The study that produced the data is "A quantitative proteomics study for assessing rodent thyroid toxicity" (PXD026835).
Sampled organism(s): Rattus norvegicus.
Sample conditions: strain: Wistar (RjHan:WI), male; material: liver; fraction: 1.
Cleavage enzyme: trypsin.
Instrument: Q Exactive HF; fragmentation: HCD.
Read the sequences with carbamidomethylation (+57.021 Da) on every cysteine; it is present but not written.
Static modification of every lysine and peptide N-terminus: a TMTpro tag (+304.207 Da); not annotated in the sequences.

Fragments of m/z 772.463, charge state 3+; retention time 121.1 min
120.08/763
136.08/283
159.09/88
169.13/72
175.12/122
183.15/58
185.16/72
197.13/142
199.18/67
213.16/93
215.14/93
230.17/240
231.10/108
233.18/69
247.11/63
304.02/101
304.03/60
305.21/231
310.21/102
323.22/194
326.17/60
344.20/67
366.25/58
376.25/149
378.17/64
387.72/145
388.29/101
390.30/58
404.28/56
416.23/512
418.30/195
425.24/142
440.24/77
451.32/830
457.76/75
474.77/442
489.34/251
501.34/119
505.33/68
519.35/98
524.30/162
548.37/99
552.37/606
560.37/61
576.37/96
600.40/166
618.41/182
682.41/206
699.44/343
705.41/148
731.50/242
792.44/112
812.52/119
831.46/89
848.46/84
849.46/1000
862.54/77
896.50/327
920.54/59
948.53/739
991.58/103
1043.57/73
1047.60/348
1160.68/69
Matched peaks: 120.08 [Imm-F], 185.16 [int(VL-28)], 197.13 [int(IT-18)], 213.16 [int(VL)], 215.14 [int(IT)], 231.10 [int(TE)], 305.21 [tag ion], 376.25 [b(1)], 451.32 [y(1)], 489.34 [b(2)], 548.37 [a(3)], 552.37 [y(2)], 576.37 [b(3)], 682.41 [y(3)-17], 699.44 [y(3)], 705.41 [b(4)], 792.44 [b(5)], 812.52 [y(4)], 831.46 [b(6)-18], 849.46 [b(6)], 920.54 [a(7)], 948.53 [b(7)], 1047.60 [b(8)], 1160.68 [b(9)]
Ranked matches:
1. AISESGVVLITELFTK (prob. 99%)
PTMs: only the fixed ones
Chemical formula: C94[13C]14H181N19[15N]4O31
Theoretical neutral mass: 2314.3645 Da
Matched intensity: 56%
Observed mass: 2314.367 Da
Order taken from the database: I10-E12